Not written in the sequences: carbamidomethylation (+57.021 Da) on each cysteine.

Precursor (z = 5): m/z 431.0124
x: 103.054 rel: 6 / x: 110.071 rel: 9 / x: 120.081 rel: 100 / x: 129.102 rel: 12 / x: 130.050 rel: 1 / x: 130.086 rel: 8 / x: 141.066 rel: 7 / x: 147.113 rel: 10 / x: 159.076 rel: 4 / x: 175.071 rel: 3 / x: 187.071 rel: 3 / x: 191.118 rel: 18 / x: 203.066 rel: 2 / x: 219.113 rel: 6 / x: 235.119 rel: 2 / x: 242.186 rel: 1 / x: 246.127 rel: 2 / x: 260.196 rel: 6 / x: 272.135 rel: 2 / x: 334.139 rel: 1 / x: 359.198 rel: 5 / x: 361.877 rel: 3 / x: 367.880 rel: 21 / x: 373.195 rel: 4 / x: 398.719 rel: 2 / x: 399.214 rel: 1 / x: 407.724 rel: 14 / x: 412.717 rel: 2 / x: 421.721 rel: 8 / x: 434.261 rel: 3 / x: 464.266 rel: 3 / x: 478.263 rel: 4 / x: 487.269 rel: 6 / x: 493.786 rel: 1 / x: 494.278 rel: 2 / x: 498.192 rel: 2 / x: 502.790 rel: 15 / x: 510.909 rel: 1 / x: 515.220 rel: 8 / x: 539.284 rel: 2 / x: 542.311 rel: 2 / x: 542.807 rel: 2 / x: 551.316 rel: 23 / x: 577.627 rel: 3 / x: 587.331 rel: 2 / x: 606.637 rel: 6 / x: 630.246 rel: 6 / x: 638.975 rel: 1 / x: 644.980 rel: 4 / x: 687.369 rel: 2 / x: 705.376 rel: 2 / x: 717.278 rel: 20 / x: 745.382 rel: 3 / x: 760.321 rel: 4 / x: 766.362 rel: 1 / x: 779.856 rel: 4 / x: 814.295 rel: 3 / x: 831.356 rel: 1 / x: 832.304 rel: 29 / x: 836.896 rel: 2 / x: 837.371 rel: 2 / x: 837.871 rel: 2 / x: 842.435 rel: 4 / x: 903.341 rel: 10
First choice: FADSDQDRDPHRLNSHLK
Assignment confidence: firm
Mods: none
Chemical formula: C90H139N31O31
Monoisotopic mass: 2150.0253 Da
Backbone bonds with an ion: 9 of 17
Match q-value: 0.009
From protein: Caveolin-2 (CAV2, P51636)
Protein positions: 33-50
Taxon: Homo sapiens
Neutral mass: 2150.026 Da
Order not fixed by the main ion series: F1-A2, Q6-D9, R12-H16
Peaks accounted for: imm(F) at 120.081 | y9^2 at 551.316 | y9^3 at 367.880 | a2 at 191.118 | y8^2 at 502.790 | y1-18 at 129.102 | y1 at 147.113 | imm(H) at 110.071 | y1-17 at 130.086 | internal-DQDR at 515.220 | b2 at 219.113 | y15^3 at 606.637 | y2 at 260.196 | y16^3 at 644.980 | internal-AD-28 at 159.076 | internal-DS-28 at 175.071 | internal-AD at 187.071 | y14^3 at 577.627 | y7^2 at 434.261 | y9-17^2 at 542.807 | internal-DR at 272.135 | y13^3 at 539.284 | y8-17^2 at 494.278 | internal-PHRLNS at 705.376 | internal-DS at 203.066 | y9-18^2 at 542.311 | internal-PH at 235.119 | b3 at 334.139 | y8-18^2 at 493.786 | y2-18 at 242.186

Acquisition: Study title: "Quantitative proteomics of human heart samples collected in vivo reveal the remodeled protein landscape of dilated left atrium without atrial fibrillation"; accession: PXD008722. The sample was sourced from Homo sapiens. Sample details: material: right atrium biopsy; clinical group: mitral valve regurgitation; fraction: 2. Cleavage enzyme: trypsin. Acquisition: HCD on Q Exactive.